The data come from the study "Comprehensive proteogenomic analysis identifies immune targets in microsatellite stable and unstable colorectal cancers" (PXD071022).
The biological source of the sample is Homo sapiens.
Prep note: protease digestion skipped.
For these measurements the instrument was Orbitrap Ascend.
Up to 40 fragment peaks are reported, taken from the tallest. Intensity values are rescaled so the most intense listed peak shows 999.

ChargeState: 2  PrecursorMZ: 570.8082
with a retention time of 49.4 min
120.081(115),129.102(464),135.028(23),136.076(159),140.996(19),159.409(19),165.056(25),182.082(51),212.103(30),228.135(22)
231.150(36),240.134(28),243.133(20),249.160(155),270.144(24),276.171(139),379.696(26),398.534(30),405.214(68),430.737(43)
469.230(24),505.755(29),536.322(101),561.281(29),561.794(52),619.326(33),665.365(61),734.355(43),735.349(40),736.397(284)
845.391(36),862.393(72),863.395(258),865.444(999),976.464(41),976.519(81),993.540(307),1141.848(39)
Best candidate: FKEAEVRVY
Match probability: 0.99
Not ruled out: n/a
Modified residues: none
Elemental formula: C53H81N13O15
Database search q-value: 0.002
Protein match: Ribosomal protein S6 kinase alpha-4 (RPS6KA4, O75676)
Organism: Homo sapiens
Measured neutral mass: 1139.602 Da
Order not shown by the fragments: V6-R7
Identified fragments: {"imm F": 120.081, "imm Y": 136.076, "y1": 182.082, "b2": 276.171, "b3": 405.214, "b7^2": 430.737, "y4": 536.322, "y5": 665.365, "y6": 736.397, "y7": 865.444, "y8-17": 976.519, "y8": 993.540}